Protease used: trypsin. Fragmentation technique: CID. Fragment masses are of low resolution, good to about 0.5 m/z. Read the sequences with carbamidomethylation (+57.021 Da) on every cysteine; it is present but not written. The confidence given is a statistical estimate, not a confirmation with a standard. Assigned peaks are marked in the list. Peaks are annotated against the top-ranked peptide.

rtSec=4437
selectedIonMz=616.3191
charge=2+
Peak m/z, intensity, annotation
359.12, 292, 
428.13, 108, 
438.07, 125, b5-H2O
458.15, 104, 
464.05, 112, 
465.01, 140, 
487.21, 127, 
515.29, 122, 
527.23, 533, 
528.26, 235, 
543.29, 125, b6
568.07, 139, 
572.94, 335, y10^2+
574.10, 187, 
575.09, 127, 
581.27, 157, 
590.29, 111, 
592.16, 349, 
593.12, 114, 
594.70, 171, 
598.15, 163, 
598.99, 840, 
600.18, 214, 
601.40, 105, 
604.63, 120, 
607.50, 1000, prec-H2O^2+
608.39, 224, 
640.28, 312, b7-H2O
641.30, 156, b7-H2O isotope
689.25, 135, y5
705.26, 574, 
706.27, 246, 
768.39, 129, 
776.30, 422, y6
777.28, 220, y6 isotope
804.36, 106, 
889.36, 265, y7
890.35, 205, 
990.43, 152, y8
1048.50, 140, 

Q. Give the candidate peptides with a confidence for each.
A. SPGTLSDWLQK, probability 0.99

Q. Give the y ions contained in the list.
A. y5, y6, y7, y8 and y10.